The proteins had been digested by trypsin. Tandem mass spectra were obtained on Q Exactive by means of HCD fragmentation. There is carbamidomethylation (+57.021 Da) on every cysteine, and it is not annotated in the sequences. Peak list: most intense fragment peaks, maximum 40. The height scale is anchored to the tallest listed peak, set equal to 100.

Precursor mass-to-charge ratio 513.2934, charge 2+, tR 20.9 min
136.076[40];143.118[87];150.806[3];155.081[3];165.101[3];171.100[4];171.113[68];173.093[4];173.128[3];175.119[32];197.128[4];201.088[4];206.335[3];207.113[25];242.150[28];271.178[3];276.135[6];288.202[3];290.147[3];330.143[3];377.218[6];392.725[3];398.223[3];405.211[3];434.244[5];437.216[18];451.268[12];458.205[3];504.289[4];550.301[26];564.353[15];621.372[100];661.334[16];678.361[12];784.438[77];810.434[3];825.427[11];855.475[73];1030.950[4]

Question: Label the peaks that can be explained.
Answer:
175.119 → y1 +R
288.202 → y2 +L
451.268 → y3 +Y
564.353 → y4 +L
621.372 → y5 +G
784.438 → y6 +Y
392.725 → y6^2
855.475 → y7 +A
171.113 → b2 +GL
242.150 → b3 +A
405.211 → b4 +Y
271.178 → y2-17
434.244 → y3-17
143.118 → a2
377.218 → a4
504.289 → precursor-18^2
136.076 → immonium Y

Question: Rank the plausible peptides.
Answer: GLAYGLYLR
Match confidence: high
Competing matches: none

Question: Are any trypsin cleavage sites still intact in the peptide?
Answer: No site was missed.

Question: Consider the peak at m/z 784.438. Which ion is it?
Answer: The peak at m/z 784.438 is assigned to y6, which represents the last 6 residues (YGLYLR), charge 1+.

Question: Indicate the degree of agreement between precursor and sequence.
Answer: Error +1.6 ppm vs. calculated m/z 513.2926.